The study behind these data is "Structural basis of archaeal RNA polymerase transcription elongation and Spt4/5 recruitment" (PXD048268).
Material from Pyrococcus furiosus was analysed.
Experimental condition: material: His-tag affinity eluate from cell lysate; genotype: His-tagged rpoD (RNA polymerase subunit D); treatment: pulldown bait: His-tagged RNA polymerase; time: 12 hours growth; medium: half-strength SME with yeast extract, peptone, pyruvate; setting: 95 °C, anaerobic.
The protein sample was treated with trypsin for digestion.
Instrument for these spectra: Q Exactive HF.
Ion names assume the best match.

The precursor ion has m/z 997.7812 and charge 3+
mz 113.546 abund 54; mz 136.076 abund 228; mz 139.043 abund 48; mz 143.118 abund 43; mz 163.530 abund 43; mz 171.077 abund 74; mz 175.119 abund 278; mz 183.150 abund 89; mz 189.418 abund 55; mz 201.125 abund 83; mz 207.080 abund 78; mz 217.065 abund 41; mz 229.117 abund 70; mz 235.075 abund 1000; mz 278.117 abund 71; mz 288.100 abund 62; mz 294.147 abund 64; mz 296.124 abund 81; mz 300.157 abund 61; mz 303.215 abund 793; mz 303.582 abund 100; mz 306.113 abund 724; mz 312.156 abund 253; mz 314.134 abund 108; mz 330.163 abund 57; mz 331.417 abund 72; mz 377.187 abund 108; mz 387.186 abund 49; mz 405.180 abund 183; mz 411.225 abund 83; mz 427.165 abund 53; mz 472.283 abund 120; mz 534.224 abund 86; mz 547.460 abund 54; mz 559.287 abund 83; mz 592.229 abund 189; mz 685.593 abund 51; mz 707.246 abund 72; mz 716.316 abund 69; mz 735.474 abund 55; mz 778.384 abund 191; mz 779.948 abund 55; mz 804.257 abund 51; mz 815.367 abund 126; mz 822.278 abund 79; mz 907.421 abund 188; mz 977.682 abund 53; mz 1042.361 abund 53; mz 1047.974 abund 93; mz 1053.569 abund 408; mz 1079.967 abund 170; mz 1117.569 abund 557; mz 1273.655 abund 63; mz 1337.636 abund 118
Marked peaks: 175.119 y1, 303.215 y2, 778.384 y7, 907.421 y8, 1117.569 y10, 559.287 y10^2, 1079.967 y19^2, 235.075 b2, 306.113 b3, 405.180 b4, 534.224 b5, 1053.569 y10-CH4SO, 1273.655 y12-CH4SO, 1047.974 y19-CH4SO^2, 171.077 b2-CH4SO, 217.065 b2-H2O, 288.100 b3-H2O, 207.080 a2, 278.117 a3, 377.187 a4, 201.125 int VT, 229.117 int VE, 296.124 int PDT-H2O, 300.157 int AVE, 312.156 int VPD, 314.134 int PDT, 387.186 int SAVE, 592.229 int PDTYD, 136.076 imm Y
Peptide: M[Oxidation]SAVEVTVPDTYDDDGYPIEGGVM[Oxidation]DKR
ID confidence: 0.90
Chemical formula: C126H195N31O49S2
Calculated monoisotopic mass: 2990.3161 Da
Precursor error: +1.9 ppm
Intensity explained: 79%